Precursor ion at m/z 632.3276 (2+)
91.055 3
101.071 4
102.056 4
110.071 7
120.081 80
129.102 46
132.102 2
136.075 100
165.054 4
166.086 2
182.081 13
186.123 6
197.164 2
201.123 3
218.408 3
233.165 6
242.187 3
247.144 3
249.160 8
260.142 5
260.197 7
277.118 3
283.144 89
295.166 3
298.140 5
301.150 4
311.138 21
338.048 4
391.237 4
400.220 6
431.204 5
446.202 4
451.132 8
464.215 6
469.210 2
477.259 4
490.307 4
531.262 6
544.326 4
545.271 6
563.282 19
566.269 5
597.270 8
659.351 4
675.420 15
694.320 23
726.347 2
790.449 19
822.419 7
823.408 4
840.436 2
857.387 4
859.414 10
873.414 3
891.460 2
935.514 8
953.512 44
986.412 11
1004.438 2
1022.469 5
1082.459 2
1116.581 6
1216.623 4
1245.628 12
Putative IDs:
1. FYYDGKVMKL | 99%
Mods: none | Chemical formula: C61H90N12O15S | Error: +2.9 ppm | Intensity explained: 60% | Bond coverage: 8 of 9 | Source protein: DNA topoisomerase 1 (TOP1, P11387) | Order taken from the database: G5-K6
Assigned peaks: 132.102 y1 +L | 260.197 y2 +K | 391.237 y3 +M | 490.307 y4 +V | 675.420 y6 +GK | 790.449 y7 +D | 953.512 y8 +Y | 477.259 y8²⁺ | 1116.581 y9 +Y | 311.138 b2 +FY | 873.414 b7 | 242.187 y2-H2O | 283.144 a2 | 446.202 a3 | 186.123 internal GK | 260.142 internal MK | 301.150 internal DGK | 400.220 internal DGKV | 464.215 internal YDGK | 120.081 Imm-F | 136.075 Imm-Y

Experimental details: The sample was taken from Homo sapiens. Recorded for this sample: extract: MHC class I immunoprecipitated peptides. The peptides were analyzed without enzymatic digestion. Acquisition instrument: orbitrap.